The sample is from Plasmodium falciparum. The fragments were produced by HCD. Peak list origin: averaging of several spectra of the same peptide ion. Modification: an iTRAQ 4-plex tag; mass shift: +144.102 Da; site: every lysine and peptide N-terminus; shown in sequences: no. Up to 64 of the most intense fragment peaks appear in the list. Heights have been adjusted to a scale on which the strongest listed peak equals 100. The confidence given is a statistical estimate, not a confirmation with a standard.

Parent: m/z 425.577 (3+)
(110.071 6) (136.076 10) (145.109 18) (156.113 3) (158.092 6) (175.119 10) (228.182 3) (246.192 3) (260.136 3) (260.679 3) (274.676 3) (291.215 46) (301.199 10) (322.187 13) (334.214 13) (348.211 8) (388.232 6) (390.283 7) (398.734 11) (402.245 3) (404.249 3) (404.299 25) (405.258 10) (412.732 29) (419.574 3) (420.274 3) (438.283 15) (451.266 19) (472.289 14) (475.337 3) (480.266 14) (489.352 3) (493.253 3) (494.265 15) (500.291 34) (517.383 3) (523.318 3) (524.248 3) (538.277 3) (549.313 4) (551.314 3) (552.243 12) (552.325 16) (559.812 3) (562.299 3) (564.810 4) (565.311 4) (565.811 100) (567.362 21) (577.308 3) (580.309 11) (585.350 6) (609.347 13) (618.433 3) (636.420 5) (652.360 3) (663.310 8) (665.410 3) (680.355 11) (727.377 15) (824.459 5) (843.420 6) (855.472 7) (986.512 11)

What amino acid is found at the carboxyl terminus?
R, that is, arginine.

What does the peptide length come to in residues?
Number of residues: 7.

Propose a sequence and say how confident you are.
  MKFEYIR (99%)

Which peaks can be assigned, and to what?
175.119 y1 | 451.266 y3 | 580.309 y4 | 727.377 y5 | 500.291 y6++ | 274.676 b2++ | 348.211 b3++ | 824.459 b4 | 412.732 b4++ | 494.265 b5++ | 158.092 y1-NH3 | 562.299 y4-H2O | 419.574 p-H2O+++ | 549.313 KFE internal | 136.076 Imm-Y | 145.109 tag ion

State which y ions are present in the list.
y1, y3, y4, y5 and y6.

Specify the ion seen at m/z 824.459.
The peak at m/z 824.459 belongs to b4, i.e. the first 4 residues (MKFE), charge 1+.

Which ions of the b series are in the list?
b2, b3, b4 and b5.